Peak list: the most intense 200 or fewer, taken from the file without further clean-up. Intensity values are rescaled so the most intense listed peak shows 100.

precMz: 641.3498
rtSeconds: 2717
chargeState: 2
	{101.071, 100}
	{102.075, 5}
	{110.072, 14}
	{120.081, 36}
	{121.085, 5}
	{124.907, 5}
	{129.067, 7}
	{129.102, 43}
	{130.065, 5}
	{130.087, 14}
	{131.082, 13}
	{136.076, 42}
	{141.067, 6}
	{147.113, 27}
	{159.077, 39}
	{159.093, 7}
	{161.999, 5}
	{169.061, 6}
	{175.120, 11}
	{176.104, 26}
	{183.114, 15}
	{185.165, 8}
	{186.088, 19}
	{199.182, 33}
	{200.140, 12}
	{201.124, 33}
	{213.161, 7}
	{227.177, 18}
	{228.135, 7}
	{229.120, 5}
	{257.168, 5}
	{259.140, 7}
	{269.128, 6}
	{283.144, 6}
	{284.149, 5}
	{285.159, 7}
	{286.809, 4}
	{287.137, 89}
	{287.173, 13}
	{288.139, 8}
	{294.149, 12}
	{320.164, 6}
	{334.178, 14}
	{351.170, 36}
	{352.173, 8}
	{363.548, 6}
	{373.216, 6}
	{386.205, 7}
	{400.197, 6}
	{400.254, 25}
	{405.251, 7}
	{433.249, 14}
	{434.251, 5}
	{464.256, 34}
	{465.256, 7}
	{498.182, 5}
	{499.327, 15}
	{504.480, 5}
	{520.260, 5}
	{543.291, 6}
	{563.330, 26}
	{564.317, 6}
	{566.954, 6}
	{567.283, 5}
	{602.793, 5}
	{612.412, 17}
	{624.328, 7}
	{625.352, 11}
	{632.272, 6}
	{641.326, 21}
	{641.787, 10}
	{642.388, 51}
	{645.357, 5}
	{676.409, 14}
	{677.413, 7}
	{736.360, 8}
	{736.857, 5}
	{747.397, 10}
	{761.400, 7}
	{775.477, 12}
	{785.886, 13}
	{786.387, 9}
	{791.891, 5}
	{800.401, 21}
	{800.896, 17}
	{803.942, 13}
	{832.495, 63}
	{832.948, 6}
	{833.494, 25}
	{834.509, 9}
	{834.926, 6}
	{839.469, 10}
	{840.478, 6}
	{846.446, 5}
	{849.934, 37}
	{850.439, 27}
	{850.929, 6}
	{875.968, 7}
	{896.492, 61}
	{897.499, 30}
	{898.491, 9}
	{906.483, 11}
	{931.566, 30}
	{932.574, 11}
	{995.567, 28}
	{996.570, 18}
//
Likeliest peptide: TGQVGYLVLGM(+15.99)K (99%)
PTMs: oxidation on M11
Molecular formula: C57H96N14O17S
Mass error: +4.0 ppm
Bond coverage: 10 of 11
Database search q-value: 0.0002
Protein: Translation factor GUF1, mitochondrial (GUF1, P46943)
Species: Saccharomyces cerevisiae
Measured neutral mass: 1280.685 Da
Order not fixed by the main ion series: T1-G2
Explained peaks: y1 +K at 147.113; y2 +M(+15.99) at 294.149; y3 +G at 351.170; y4 +L at 464.256; y5 +V at 563.330; y6 +L at 676.409; y7 +Y at 839.469; y8 +G at 896.492; y9 +V at 995.567; b2 +TG at 159.077; b3 +Q at 287.137; b4 +V at 386.205; y1-H2O at 129.102; y1-NH3 at 130.087; y3-CH4SO at 287.173; y4-CH4SO at 400.254; y5-CH4SO at 499.327; y6-CH4SO at 612.412; y7-CH4SO at 775.477; y8-CH4SO at 832.495; y9-CH4SO at 931.566; b2-H2O at 141.067; b3-H2O at 269.128; a2 at 131.082; a3 at 259.140; internal-GQV at 285.159; internal-VGY at 320.164; internal-GYL at 334.178; internal-VGYL at 433.249; Imm-Q at 101.071; Imm-Y at 136.076; Imm-Q isotope at 102.075; b3 isotope at 288.139; y3 isotope at 352.173; internal-VGYL isotope at 434.251; y4 isotope at 465.256; y6 isotope at 677.413; y8-CH4SO isotope at 833.494; y7 isotope at 840.478; y8 isotope at 897.499; y9-CH4SO isotope at 932.574; y9 isotope at 996.570

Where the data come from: This one is from Saccharomyces cerevisiae. Recorded for this sample: material: mitochondria; genotype: fmp40 deletion; method: Orbitrap Exploris 480, DDA positive mode. Enzyme: trypsin. Dissociation method: HCD.